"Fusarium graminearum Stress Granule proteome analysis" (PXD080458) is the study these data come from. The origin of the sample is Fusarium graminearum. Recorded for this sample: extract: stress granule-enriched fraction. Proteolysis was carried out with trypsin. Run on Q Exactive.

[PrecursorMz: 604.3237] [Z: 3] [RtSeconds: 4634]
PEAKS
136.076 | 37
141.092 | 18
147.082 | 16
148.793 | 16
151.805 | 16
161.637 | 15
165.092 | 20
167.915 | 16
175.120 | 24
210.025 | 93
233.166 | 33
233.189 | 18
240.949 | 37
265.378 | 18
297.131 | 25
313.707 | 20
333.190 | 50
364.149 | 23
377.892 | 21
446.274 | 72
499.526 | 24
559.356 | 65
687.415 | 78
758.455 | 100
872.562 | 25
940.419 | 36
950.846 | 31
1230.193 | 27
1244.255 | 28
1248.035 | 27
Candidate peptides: {"IFNAAEYMLAQIISAR": "90%"}
PTMs: none; Explained intensity: 50%; Backbone bonds with an ion: 7 of 15; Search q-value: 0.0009; Organism: Gibberella zeae
Assigned peaks:
136.08 imm(Y)
175.12 y1
233.17 a2
333.19 y3
364.15 internal AEY
446.27 y4
559.36 y5
687.42 y6
758.46 y7
940.42 b8